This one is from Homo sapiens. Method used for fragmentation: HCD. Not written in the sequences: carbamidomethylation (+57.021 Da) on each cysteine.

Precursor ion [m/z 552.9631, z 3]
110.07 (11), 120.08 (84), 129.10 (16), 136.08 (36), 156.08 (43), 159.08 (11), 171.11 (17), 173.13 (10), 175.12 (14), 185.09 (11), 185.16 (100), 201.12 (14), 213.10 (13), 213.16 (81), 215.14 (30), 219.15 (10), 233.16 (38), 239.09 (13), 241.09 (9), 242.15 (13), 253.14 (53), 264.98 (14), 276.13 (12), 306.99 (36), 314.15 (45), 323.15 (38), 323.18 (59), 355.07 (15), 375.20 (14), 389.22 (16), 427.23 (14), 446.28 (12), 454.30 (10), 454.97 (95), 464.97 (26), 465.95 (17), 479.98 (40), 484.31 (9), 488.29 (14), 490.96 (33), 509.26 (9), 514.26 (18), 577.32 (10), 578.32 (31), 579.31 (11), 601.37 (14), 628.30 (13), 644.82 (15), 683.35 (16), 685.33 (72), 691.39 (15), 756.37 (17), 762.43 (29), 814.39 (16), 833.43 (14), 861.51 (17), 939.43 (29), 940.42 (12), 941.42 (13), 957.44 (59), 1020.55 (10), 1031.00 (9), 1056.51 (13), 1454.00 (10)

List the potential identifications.
1. LVLGAFVGGSAGNSLTGH [99%]

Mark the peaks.
110.07 [imm H], 120.08 [imm F], 156.08 [y1], 159.08 [int. SA], 171.11 [int. LG], 173.13 [int. SL-CO], 185.16 [a2], 201.12 [int. SL], 213.10 [y2], 213.16 [b2], 215.14 [int. LT], 242.15 [int. LGA], 276.13 [int. GAF], 314.15 [y3], 375.20 [int. GAFV], 389.22 [int. LGAF], 427.23 [y4], 454.30 [b5], 514.26 [y5], 601.37 [b6], 628.30 [y6], 685.33 [y7], 756.37 [y8], 939.43 [y11-H2O], 940.42 [y11-NH3], 941.42 [y11-NH3 iso1], 957.44 [y11], 1056.51 [y12]

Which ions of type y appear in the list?
y1, y2, y3, y4, y5, y6, y7, y8, y11 and y12.

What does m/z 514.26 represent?
At m/z 514.26 the ion is y5, which denotes the last 5 residues (SLTGH), charge 1+.

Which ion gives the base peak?
m/z 185.16 = a2; the first 2 residues (LV), charge 1+, minus CO.

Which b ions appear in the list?
b2, b5 and b6.